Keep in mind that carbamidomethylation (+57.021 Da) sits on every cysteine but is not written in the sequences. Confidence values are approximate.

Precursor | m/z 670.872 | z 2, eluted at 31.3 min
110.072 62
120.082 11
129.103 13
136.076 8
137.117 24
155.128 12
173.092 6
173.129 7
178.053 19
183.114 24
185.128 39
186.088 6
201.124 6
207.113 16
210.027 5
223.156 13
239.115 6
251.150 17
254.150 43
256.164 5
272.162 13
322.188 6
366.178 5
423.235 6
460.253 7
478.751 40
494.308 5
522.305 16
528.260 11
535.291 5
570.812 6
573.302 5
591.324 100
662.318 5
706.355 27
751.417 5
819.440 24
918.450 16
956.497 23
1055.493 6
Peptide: VTAIHIDPATHR(+10), confident
Modifications: a heavy SILAC label on R12
Monoisotopic mass: 1339.7236 Da
From protein: Fatty acid synthase (FASN, P49327)
Residues the ladder does not order: V1-T2, P8-A9
Ions assigned: 110.07: H immonium; 173.09: int. TA; 173.13: a2; 183.11: b2-H2O; 185.13: y1; 201.12: b2; 223.16: int. IH-CO; 239.12: int. TH; 251.15: int. IH; 254.15: b3-H2O; 272.16: b3; 322.19: y2; 366.18: int. HID; 423.24: y3; 478.75: y8++; 494.31: a5; 522.31: b5; 535.29: y9++; 570.81: y10++; 591.32: y5; 706.36: y6; 819.44: y7; 956.50: y8

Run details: Experimental condition: organism: Homo sapiens; hepatitis C virus; strain: Huh7.5; material: cell lysate streptavidin pull-down; extract: biotinylated proteins, streptavidin enrichment, in-gel trypsin digest. Peptides were generated by digestion with trypsin. Fragmentation by HCD; spectra measured on Q Exactive.